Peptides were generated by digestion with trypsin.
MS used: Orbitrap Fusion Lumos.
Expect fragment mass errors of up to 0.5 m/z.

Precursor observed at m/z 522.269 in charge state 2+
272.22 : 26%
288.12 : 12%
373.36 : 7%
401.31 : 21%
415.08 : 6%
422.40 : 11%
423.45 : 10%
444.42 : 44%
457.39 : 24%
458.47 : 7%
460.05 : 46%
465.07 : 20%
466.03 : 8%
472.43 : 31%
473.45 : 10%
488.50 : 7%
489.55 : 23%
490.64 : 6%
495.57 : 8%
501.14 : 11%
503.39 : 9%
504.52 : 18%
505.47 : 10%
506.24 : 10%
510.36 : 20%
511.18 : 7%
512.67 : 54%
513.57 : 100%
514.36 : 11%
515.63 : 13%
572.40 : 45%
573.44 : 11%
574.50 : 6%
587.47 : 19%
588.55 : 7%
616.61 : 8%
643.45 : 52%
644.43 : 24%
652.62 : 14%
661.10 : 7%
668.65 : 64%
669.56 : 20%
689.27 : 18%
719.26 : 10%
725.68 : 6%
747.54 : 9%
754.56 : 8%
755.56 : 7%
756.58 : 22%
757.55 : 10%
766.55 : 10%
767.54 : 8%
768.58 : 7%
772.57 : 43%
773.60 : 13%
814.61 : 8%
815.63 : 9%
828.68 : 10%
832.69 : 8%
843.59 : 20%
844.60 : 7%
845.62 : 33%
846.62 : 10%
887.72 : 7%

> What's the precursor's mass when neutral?
(m/z − 1.00728) × 2 = 1042.523 Da.

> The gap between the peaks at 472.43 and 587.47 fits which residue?
Observed difference: 115.04. Matching residue: aspartate (D). Residue mass: 115.03.

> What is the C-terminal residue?
Arginine (R)

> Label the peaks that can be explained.
272.22 y(2)+
457.39 y(4)+
572.40 y(5)+
643.45 y(6)+
756.58 y(7)+
444.42 y(8)++
288.12 b(3)+
401.31 b(4)+
472.43 b(5)+
587.47 b(6)+
772.57 b(8)+
754.56 b(8)-H2O+
373.36 a(4)+
513.57 parent-H2O++
458.47 y(4)+ isotope
473.45 b(5)+ isotope
573.44 y(5)+ isotope
588.55 b(6)+ isotope
757.55 y(7)+ isotope
773.60 b(8)+ isotope

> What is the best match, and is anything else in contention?
GVMLADGQPR
Confidence: near certain, 99%
Also possible: n/a

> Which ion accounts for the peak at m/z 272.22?
m/z 272.22 corresponds to y(2)+, i.e. the last 2 residues (PR), charge 1+.

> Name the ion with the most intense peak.
The ion parent-H2O++ gives the peak at m/z 513.57; it corresponds to the whole peptide after loss of water.

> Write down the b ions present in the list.
b3, b4, b5, b6 and b8.

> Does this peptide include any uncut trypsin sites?
Zero missed sites.